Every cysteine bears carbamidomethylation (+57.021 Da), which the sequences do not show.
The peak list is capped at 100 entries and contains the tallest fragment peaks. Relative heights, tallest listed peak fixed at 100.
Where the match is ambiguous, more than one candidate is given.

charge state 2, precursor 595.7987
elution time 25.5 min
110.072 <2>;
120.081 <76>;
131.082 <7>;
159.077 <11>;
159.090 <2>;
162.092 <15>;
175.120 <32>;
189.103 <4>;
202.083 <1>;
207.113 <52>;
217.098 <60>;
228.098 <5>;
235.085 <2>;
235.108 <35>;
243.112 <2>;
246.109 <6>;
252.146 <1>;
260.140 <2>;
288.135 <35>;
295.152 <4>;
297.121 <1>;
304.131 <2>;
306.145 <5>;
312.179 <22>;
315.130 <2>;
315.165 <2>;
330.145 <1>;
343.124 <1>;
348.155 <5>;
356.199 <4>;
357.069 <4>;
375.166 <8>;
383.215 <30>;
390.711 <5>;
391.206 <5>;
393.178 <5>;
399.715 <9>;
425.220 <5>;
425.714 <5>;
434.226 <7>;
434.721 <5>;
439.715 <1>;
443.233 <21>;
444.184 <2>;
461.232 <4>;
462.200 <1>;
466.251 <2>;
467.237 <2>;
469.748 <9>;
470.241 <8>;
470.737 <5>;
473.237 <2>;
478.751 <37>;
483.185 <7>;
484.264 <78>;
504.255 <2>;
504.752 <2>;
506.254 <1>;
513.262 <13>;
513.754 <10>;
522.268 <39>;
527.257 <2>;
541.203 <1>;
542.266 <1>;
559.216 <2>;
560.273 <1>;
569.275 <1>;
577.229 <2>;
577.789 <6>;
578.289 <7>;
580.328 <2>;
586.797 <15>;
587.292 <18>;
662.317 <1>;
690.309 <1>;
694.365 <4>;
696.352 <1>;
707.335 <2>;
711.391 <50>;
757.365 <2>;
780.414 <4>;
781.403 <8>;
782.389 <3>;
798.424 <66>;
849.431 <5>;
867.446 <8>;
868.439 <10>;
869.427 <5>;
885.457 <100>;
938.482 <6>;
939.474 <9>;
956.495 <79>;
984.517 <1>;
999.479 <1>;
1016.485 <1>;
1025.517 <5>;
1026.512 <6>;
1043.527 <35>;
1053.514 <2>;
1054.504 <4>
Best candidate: FSASSNLTAHR
Conf.: very high
Chemical formula: C50H79N17O17; Monoisotopic mass: 1189.5840 Da; Source protein: Zinc finger protein 317 (ZNF317, Q96PQ6); Residues the ladder does not order: N6-L7
Assigned peaks:
mz,ion
110.072,imm H
120.081,imm F
131.082,SA-28 internal
159.077,SA internal
175.120,y1
202.083,SN internal
207.113,a2
217.098,b2-18
228.098,SAS-18 internal
235.108,b2
246.109,SAS internal
288.135,b3-18
295.152,y2-17
306.145,b3
312.179,y2
315.165,SNL internal
356.199,y6(2+)
375.166,b4-18
383.215,y3
390.711,y7-18(2+)
391.206,y7-17(2+)
393.178,b4
399.715,y7(2+)
434.226,y8-18(2+)
434.721,y8-17(2+)
443.233,y8(2+)
462.200,b5-18
466.251,y4-18
467.237,y4-17
469.748,y9-18(2+)
470.241,y9-17(2+)
478.751,y9(2+)
484.264,y4
513.262,y10-18(2+)
513.754,y10-17(2+)
522.268,y10(2+)
577.229,b6-17
580.328,y5-17
586.797,precursor-18(2+)
587.292,precursor-17(2+)
690.309,b7-17
694.365,y6-17
707.335,b7
711.391,y6
780.414,y7-18
781.403,y7-17
798.424,y7
867.446,y8-18
885.457,y8
938.482,y9-18
939.474,y9-17
956.495,y9
1016.485,b10
1025.517,y10-18
1026.512,y10-18 iso1
1043.527,y10

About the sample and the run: Organism of origin: Homo sapiens. Fragmentation was carried out by HCD.